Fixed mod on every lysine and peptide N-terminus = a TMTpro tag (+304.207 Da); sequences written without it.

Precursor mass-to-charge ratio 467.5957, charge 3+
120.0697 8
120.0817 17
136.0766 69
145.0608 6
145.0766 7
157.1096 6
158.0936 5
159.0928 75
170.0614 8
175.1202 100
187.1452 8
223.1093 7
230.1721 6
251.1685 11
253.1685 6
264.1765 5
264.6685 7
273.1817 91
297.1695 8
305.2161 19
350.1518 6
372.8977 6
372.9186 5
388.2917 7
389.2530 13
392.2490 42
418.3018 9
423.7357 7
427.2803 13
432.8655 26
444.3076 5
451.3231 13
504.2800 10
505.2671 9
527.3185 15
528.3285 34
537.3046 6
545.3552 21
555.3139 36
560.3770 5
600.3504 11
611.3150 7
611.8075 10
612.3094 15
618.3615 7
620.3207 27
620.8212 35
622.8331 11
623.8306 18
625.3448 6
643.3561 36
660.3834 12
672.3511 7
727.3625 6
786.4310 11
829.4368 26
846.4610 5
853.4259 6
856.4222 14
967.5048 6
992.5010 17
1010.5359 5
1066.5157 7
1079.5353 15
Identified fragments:
  175.1202 y1 +R
  444.3076 y3 +LR
  545.3552 y4 +T
  273.1817 y4(2+)
  660.3834 y5 +D
  846.4610 y6 +W
  423.7357 y6(2+)
  505.2671 y7(2+) +Y
  392.2490 b1 +S
  555.3139 b2 +Y
  856.4222 b4 +WD
  157.1096 y1-18
  158.0936 y1-17
  427.2803 y3-17
  528.3285 y4-17
  264.1765 y4-18(2+)
  264.6685 y4-17(2+)
  643.3561 y5-17
  829.4368 y6-17
  992.5010 y7-17
  537.3046 b2-18
  527.3185 a2
  350.1518 int. YW
  136.0766 imm. Y
  159.0928 imm. W
  305.2161 tag ion
Shortlist: {"SYWDTLRR": "confident"}
Modified residues: only the fixed ones
Molecular formula: C57[13C]7H98N16[15N]2O17
Calculated monoisotopic mass: 1399.7533 Da
Matched intensity: 63%
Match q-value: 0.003
Protein match: Calcium uptake protein 3, mitochondrial (Micu3, Q9CTY5)
Position in protein: 302-309
Measured neutral mass: 1399.765 Da
Stretches of unproven order: L6-R7

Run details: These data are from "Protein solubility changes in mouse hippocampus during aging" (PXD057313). Sample origin: Mus musculus. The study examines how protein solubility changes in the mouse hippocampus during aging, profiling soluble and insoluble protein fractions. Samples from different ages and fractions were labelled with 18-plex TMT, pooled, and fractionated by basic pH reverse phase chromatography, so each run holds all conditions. Recorded for this sample: run type: fraction series; material: hippocampus; fraction: 6. Cleaved with trypsin. Fragmentation by HCD; spectra measured on Orbitrap Exploris 480.